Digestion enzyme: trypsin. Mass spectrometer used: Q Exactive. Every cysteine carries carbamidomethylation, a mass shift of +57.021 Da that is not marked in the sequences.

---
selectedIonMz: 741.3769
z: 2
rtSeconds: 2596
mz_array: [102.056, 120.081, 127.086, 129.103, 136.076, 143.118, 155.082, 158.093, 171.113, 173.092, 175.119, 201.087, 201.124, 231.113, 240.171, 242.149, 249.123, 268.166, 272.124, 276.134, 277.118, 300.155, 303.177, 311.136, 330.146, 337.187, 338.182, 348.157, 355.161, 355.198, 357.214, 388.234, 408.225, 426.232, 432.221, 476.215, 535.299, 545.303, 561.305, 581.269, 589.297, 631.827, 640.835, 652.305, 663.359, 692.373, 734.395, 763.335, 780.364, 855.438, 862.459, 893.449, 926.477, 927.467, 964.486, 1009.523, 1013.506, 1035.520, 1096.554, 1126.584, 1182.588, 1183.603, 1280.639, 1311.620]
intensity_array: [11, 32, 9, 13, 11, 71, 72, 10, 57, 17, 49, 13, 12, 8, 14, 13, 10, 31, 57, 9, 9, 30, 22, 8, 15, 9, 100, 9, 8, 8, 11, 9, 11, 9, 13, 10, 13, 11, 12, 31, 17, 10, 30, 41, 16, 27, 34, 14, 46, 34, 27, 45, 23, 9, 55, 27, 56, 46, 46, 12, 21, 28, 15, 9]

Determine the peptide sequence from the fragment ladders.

The precursor has m/z 741.3769 and charge 2+, which gives a neutral mass of 1480.739 Da.

y series | from C-terminus | start H2O + H+ (19.018):
y1 175.119: +156.101 = R
y2 338.182: +163.063 = Y
y(n) 581.269: +243.087 = maybe D + Q, or E + N, or G + W; order not shown
y(n) 652.305: +71.036 = A
y(n) 780.364: +128.059 = Q
y(n) 893.449: +113.085 = L/I
y(n) 964.486: +71.037 = A
y(n) 1035.520: +71.034 = A
y(n) 1182.588: +147.068 = F
y(n) 1311.620: +129.032 = E
Delta (MH+ - last y): 170.13 = a stretch that the mass alone does not identify

b series, reading in from the N-terminus, initial value a proton (1.007):
b2 171.113: +170.106 = maybe A + V, or G + L/I; order not shown
b3 300.155: +129.042 = E
b(n) 589.297: +289.142 = a stretch that the mass alone does not identify

Result: <170.106>EFAALQA<243.087>YR, incomplete where a mass is shown. L is written for L/I.

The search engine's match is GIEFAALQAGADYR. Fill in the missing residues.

170.106: GI, 170.106 by calculation
243.087: GAD, 243.086 by calculation
Total: 1480.731 Da calculated, 1480.739 Da from the precursor.

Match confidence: probable
Fragment annotation: {"102.06": "E immonium", "120.08": "F immonium", "136.08": "Y immonium", "143.12": "a2+", "158.09": "y1-NH3+", "171.11": "b2+", "175.12": "y1+", "242.15": "int LQ", "249.12": "int EF-CO", "277.12": "int EF", "300.16": "b3+", "330.15": "int EFA-H2O", "338.18": "y2+", "348.16": "int EFA", "561.31": "a6+", "581.27": "y5+", "589.30": "b6+", "652.31": "y6+", "763.34": "y7-NH3+", "780.36": "y7+", "893.45": "y8+", "964.49": "y9+", "1035.52": "y10+", "1182.59": "y11+", "1311.62": "y12+"}
Probably co-isolated: VGDLSFQAQFNVR (2+, m/z 740.88): b3+ 272.12, y3+ 388.23, y4+ 535.30, y5+ 663.36, y6+ 734.40, y7+ 862.46, y8+ 1009.52, y9+ 1096.55